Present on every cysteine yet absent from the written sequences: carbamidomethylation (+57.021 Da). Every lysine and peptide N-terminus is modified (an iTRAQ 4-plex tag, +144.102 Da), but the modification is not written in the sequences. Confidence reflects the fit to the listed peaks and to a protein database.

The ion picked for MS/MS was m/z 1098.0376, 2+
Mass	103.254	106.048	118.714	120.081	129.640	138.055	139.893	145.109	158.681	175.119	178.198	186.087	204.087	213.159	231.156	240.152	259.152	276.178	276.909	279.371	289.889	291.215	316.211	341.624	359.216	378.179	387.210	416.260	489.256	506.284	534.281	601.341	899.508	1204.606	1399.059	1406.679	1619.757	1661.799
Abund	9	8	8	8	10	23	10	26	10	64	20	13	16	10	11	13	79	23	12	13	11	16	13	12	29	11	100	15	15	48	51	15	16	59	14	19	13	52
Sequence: NQFPSASDSSMGQLANLQR
Conf.: 0.99
Elemental formula: C88[13C]3H147N28[15N]O32S; Theoretical neutral mass: 2194.0559 Da; Mass error: +2.2 ppm; Protein match: RIKEN cDNA 2810408A11 gene (2810408A11Rik, Q6NSU2); Location: 327-345
Interpreted peaks: 120.081: immonium F; 145.109: whole tag; 175.119: y1; 186.087: int. GQ; 231.156: a1; 259.152: b1; 359.216: a2; 387.210: b2; 416.260: y3; 506.284: a3; 534.281: b3; 601.341: y5; 899.508: y8; 1204.606: y11; 1406.679: y13; 1661.799: y16

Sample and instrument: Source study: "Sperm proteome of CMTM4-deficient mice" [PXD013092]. The sample was obtained from Mus musculus. Sample conditions: material: sperm; itraq mix: Cmtm4 knockout and wild type. Enzyme: trypsin. Data were collected on Q Exactive.